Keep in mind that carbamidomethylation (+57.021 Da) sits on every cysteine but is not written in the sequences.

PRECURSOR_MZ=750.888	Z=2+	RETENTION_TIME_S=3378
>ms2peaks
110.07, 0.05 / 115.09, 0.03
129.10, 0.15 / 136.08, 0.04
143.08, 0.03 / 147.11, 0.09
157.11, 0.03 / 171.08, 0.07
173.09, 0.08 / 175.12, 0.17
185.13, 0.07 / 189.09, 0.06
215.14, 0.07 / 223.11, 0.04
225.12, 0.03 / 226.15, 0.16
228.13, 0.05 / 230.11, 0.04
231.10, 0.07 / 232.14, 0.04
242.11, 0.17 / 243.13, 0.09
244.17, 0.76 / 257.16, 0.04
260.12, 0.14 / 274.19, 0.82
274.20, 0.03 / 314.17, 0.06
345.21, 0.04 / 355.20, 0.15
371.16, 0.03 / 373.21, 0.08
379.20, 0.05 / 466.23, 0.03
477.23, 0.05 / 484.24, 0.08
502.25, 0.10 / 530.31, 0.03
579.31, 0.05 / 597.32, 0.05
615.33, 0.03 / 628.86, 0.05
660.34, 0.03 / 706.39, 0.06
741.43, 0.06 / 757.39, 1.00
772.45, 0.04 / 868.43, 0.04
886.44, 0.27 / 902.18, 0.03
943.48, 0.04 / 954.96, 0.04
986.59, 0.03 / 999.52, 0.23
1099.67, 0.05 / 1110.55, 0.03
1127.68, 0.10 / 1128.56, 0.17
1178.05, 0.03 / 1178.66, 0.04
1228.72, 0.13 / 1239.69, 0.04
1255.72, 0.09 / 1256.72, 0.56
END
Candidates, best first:
1) TSALELEPGSNAVGR: almost certain, 99%
Mods: none
Chemical formula: C62H105N19O24
Calculated mass: 1499.7580 Da
Backbone bonds with an ion: 9 of 14
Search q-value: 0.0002
Protein: Cytoplasmic tRNA 2-thiolation protein 1 (NCS6, A0A0F7SGQ5)
Species: Phaffia rhodozyma
Neutral mass: 1499.761 Da
Annotation: y1-H2O at 157.11, b2-H2O at 171.08, y1 at 175.12, internal AL at 185.13, b2 at 189.09, internal LE-CO at 215.14, internal LE-H2O at 225.12, internal AVG at 228.13, y2 at 232.14, b3-H2O at 242.11, internal LE at 243.13, b3 at 260.12, internal ALE at 314.17, a4 at 345.21, b4-H2O at 355.20, internal EPGS at 371.16, b4 at 373.21, y8++ at 379.20, b5-H2O at 484.24, b5 at 502.25, b6-H2O at 597.32, b6 at 615.33, y7 at 660.34, y8 at 757.39, y9-H2O at 868.43, y9 at 886.44, y10 at 999.52, y11-H2O at 1110.55, y11 at 1128.56

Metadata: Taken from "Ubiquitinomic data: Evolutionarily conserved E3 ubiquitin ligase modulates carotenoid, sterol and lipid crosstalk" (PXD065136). Source species: Phaffia rhodozyma. Proteins were extracted from 12 h cultures in urea buffer, alkylated with iodoacetamide, digested with trypsin and desalted on C18. K-ε-GG peptides were enriched by antibody. Analysis used nanoLC C18 on a Q Exactive HF-X in positive mode, DDA top20 with HCD. Recorded for this sample: strain: CBS 6938; genotype: wild type; material: cells; time: 12 h culture; extract: K-ε-GG ubiquitin remnant peptide enrichment. Digestion was done with trypsin. Spectra from Q Exactive HF-X, fragmentation method HCD.